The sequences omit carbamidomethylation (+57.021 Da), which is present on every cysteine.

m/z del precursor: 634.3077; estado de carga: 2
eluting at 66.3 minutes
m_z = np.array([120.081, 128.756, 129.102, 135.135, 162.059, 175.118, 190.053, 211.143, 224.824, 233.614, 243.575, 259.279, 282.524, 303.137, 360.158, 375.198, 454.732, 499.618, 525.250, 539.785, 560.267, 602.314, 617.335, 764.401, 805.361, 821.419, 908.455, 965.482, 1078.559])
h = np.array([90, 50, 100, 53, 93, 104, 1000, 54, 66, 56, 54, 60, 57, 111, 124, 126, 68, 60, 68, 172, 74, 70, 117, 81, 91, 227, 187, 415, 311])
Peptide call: [+42.0106]-M[+15.9949]LGSGFK[+114.0429]AER
Probability: 99%
Alternative assignments: none
Modified residues: acetylation on the N-terminus, oxidation on M1 and a diglycine remnant of ubiquitin on K7
Formula: C53H86N16O18S
Mass error: -1.4 ppm
Explained intensity: 78%
Backbone bonds with an ion: 8 of 9
Protein: IST1 homolog (IST1, P53990)
Precursor neutral mass: 1266.601 Da
Order taken from the database: A8-E9
Fragment ions:
120.081  immonium F
162.059  a1
175.118  y1
190.053  b1
303.137  b2
360.158  b3
375.198  y3
454.732  y7 2+
539.785  y9 2+
617.335  y4
764.401  y5
821.419  y6
908.455  y7
965.482  y8
1078.559  y9

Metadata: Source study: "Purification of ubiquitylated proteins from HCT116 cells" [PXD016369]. Species of origin: Homo sapiens. Recorded for this sample: strain: HCT116; material: cells; health: colon carcinoma; treatment: untreated; dose: 0 M; time: 0 min; extract: di-Gly peptide enrichment of TUBE-captured ubiquitylated proteins. enzyme=trypsin. Measured on Q Exactive.